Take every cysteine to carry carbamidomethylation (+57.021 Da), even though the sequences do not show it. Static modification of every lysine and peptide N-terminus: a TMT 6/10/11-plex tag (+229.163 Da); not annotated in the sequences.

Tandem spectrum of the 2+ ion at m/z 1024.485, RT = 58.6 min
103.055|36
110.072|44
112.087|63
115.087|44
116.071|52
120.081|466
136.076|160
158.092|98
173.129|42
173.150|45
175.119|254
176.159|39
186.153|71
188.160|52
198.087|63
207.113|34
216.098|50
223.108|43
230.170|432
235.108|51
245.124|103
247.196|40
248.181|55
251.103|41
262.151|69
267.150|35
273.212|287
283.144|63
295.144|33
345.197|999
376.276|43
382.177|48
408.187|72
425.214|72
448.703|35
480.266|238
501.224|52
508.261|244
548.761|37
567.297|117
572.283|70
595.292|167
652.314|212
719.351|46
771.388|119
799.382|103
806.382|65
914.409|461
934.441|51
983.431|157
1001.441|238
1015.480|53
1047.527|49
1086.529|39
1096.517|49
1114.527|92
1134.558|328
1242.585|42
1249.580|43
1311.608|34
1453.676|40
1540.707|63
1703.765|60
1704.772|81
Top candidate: DYSGFDSIQSFFYSR (0.99)
Modifications: only the fixed ones; Explained intensity: 86%
Interpreted peaks: b1 (345.197); immonium F (120.081); b6 (914.409); whole tag (230.170); y9 (1134.558); y1 (175.119); b2 (508.261); a2 (480.266); b7 (1001.441); b4 (652.314); b3 (595.292); immonium Y (136.076); b7-H2O (983.431); a5 (771.388); a3 (567.297); b5 (799.382); y2-NH3 (245.124); y1-NH3 (158.092); b8 (1114.527); y14 isotope (1704.772); y3 (425.214); y3-NH3 (408.187); y4 (572.283); y2 (262.151); y6 (806.382); immonium R-NH3 (112.087); QS-H2O internal (198.087); y13 (1540.707); y14 (1703.765); precursor-H2O^2+ (1015.480); y7 (934.441); SF internal (235.108); QS internal (216.098); b8-H2O (1096.517); y8 (1047.527); SFF internal (382.177); y5 (719.351); y10 (1249.580); YS-CO internal (223.108); b9 (1242.585); YS internal (251.103); y12 (1453.676); a8 (1086.529); FF-CO internal (267.150); b10-H2O (1311.608); SF-CO internal (207.113); FF internal (295.144)

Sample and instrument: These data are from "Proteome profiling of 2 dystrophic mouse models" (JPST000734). This sample is of Mus musculus origin. The sample: strain: C57BL/6 background; material: tibialis anterior muscle; health: mixed: healthy and Duchenne muscular dystrophy models; time: 80 weeks of age; multiplexed genotypes: wild type, mdx, mdx52 (3 mice each); fraction: IEF fraction 19. Digestion: trypsin. Fragmentation by HCD; spectra measured on Q Exactive.